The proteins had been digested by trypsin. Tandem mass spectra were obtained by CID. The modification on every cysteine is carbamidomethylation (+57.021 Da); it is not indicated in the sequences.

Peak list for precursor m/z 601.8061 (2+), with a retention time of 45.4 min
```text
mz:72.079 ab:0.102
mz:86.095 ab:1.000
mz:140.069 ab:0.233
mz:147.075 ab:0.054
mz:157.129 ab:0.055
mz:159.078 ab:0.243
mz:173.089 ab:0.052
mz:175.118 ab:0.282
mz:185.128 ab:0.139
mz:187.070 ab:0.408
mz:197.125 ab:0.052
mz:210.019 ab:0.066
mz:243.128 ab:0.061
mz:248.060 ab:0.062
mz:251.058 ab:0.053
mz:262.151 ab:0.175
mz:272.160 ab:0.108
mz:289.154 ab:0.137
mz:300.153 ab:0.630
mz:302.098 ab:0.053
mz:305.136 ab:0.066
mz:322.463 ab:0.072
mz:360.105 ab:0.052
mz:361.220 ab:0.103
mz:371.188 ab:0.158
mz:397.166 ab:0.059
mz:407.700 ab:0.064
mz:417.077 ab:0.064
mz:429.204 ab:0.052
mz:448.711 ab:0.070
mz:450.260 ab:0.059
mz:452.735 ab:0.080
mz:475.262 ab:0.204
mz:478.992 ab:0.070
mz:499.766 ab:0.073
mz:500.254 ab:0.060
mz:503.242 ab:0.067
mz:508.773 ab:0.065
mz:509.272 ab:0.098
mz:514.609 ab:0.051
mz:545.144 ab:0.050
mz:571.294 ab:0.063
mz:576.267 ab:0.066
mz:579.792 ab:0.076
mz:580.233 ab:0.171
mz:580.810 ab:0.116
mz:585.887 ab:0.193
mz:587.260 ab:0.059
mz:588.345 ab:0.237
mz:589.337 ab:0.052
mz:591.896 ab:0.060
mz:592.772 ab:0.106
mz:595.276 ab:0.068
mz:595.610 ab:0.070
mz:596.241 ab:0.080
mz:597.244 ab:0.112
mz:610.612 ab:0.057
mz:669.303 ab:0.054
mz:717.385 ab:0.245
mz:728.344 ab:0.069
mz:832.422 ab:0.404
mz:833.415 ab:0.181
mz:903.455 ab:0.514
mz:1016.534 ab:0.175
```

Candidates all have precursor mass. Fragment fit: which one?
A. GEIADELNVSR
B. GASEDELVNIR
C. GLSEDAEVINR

Option A: GEIADELNVSR. How many b and y ions does each candidate match? 14 for A, 1 for B and 1 for C.

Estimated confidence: 0.99
Assigned peaks: 72.079 Imm-V | 86.095 Imm-L/I | 159.078 a2 | 175.118 y1 | 185.128 internal IA | 187.070 b2 | 262.151 y2 | 272.160 a3 | 300.153 b3 | 361.220 y3 | 371.188 b4 | 407.700 y7-H2O^2 | 475.262 y4 | 499.766 y9-H2O^2 | 500.254 y9-NH3^2 | 508.773 y9^2 | 588.345 y5 | 597.244 b6-H2O | 717.385 y6 | 728.344 b7 | 832.422 y7 | 903.455 y8 | 1016.534 y9